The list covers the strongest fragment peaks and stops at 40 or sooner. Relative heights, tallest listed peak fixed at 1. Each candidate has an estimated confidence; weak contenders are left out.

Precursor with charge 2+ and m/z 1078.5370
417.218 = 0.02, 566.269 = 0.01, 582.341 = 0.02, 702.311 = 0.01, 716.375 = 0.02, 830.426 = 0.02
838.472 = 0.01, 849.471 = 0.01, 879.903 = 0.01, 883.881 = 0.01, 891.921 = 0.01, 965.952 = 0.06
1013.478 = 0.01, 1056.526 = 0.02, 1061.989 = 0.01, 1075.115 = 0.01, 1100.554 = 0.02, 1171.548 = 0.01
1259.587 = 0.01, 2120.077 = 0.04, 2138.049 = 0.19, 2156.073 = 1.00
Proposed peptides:
- LILQNTTNSDPENWLQNR [fairly confident]
Modified residues: none; Matched intensity: 73%; Bond coverage: 5 of 17; Taxon: Flavobacterium johnsoniae; Neutral mass: 2155.059 Da; Specificity: one end was not made by the enzyme
Explained peaks:
y3 417.22
y5 716.38
y6 830.43
y17-NH3++ 1013.48
y8 1056.53
b10 1100.55
y9 1171.55
p 2156.07

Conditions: This one is from Flavobacterium johnsoniae. Cleaved with trypsin. Measurements were performed with timsTOF Pro as the instrument.